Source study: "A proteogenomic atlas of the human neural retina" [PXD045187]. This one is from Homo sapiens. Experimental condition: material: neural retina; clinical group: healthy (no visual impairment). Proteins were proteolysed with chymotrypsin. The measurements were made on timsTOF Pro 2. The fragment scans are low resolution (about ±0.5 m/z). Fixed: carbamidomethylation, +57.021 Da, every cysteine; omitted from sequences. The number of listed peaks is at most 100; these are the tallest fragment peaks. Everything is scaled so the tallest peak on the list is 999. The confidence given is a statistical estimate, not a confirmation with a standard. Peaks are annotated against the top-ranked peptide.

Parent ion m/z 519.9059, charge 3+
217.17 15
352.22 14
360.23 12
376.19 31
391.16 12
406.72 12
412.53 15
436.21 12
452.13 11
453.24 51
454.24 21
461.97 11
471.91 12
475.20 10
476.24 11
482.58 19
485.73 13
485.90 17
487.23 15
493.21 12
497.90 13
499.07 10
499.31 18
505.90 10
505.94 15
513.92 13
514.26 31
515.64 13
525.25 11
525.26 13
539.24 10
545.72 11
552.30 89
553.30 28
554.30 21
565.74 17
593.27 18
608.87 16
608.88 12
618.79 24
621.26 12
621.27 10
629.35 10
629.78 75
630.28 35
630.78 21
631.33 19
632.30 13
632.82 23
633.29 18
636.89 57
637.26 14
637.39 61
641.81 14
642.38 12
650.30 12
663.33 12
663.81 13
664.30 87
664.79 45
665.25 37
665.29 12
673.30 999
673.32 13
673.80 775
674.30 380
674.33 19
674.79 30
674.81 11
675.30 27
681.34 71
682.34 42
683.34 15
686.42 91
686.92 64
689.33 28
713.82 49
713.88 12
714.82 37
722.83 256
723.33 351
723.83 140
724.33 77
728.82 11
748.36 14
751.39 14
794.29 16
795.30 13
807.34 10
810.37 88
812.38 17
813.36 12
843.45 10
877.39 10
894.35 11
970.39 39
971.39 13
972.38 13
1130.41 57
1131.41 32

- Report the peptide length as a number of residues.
  The peptide has 12 residues.

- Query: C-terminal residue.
  Y, tyrosine.

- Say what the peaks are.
  453.24 y3; 552.30 y4; 681.34 y5; 810.37 y6; 970.39 y7; 1130.41 y8; 629.78 y9++; 673.30 y10++; 722.83 y11++; 713.82 y11-H2O++; 664.30 y5-NH3 or y10-H2O++; 454.24 y3 13C; 971.39 y7 13C; 1131.41 y8 13C

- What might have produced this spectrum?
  {"LVSKCCEEVRDY": "99%"}